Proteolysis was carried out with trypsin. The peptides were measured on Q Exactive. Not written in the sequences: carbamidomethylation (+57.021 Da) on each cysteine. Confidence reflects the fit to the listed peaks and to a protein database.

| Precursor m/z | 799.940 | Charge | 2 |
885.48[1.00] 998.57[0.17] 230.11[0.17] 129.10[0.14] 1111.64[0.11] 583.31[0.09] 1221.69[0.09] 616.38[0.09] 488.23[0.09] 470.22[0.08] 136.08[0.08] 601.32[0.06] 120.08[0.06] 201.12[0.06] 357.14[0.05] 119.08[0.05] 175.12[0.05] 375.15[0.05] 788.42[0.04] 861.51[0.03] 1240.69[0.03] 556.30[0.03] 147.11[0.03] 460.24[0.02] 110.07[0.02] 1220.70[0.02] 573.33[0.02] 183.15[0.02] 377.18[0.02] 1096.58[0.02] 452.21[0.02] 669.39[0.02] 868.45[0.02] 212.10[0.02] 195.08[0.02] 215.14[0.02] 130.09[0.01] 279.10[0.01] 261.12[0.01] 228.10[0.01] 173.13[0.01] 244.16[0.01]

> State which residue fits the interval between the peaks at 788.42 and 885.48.
gap=97.06; residue=proline (P); residue mass=97.05

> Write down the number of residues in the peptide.
Peptide length = 16 residues.

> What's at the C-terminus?
Arginine, R.

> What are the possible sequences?
LSGTELLPGDVVSVGR (99%)

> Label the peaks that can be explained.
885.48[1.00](y9+) 998.57[0.17](y10+) 230.11[0.17](?) 129.10[0.14](?) 1111.64[0.11](y11+) 583.31[0.09](b6-H2O+) 1221.69[0.09](?) 616.38[0.09](y6+) 488.23[0.09](b5+) 470.22[0.08](b5-H2O+) 136.08[0.08](?) 601.32[0.06](b6+) 120.08[0.06](?) 201.12[0.06](b2+) 357.14[0.05](?) 119.08[0.05](?) 175.12[0.05](y1+) 375.15[0.05](int(SGTE)) 788.42[0.04](y8+) 861.51[0.03](?) 1240.69[0.03](y12+) 556.30[0.03](?) 147.11[0.03](?) 460.24[0.02](?) 110.07[0.02](?) 1220.70[0.02](?) 573.33[0.02](?) 183.15[0.02](?) 377.18[0.02](?) 1096.58[0.02](?) 452.21[0.02](?) 669.39[0.02](?) 868.45[0.02](y9-NH3+) 212.10[0.02](?) 195.08[0.02](?) 215.14[0.02](?) 130.09[0.01](?) 279.10[0.01](?) 261.12[0.01](?) 228.10[0.01](?) 173.13[0.01](a2+) 244.16[0.01](?)